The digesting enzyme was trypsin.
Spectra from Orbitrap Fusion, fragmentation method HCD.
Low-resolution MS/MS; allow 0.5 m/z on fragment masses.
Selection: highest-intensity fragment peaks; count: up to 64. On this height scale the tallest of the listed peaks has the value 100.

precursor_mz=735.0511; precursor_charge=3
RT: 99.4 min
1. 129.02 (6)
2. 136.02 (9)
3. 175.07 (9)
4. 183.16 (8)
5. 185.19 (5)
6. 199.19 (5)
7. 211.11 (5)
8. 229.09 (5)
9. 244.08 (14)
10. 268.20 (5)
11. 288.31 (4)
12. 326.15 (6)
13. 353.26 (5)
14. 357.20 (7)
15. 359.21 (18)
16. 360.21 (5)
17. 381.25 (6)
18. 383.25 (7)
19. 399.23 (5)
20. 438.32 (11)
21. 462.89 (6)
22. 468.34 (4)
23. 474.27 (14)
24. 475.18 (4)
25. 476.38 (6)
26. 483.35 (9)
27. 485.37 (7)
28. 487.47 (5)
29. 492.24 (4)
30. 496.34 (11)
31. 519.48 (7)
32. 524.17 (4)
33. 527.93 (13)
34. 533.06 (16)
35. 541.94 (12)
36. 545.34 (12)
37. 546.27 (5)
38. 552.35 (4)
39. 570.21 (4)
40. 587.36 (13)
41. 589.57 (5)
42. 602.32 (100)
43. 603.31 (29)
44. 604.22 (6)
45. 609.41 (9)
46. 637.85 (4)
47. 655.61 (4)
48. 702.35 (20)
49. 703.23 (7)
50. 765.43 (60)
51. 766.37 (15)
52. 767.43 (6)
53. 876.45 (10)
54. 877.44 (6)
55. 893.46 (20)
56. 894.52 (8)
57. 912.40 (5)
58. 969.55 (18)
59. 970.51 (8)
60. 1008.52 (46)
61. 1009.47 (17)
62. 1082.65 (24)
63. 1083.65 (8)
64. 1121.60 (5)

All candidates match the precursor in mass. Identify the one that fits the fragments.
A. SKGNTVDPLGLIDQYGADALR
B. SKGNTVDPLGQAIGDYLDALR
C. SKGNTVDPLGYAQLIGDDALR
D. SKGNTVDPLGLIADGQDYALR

A, which is SKGNTVDPLGLIDQYGADALR. Matched b and y ion counts: 19 for A, 10 for B, 12 for C and 15 for D.

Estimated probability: 99%
Peak labels: 136.02 immonium Y; 175.07 y1; 199.19 b2-NH3; 288.31 y2; 359.21 y3 or a4; 383.25 y7 2+; 474.27 y4; 475.18 y4 isotope; 485.37 b10 2+; 533.06 b11-H2O 2+; 541.94 b11 2+; 545.34 y5; 546.27 y5 isotope; 570.21 b6-NH3; 587.36 b6; 602.32 y6; 603.31 y6 isotope; 702.35 b7; 703.23 b7 isotope; 765.43 y7; 766.37 y7 isotope; 876.45 y8-NH3; 877.44 y8-NH3 isotope; 893.46 y8; 912.40 b9; 969.55 b10; 970.51 b10 isotope; 1008.52 y9; 1009.47 y9 isotope; 1082.65 b11; 1083.65 b11 isotope; 1121.60 y10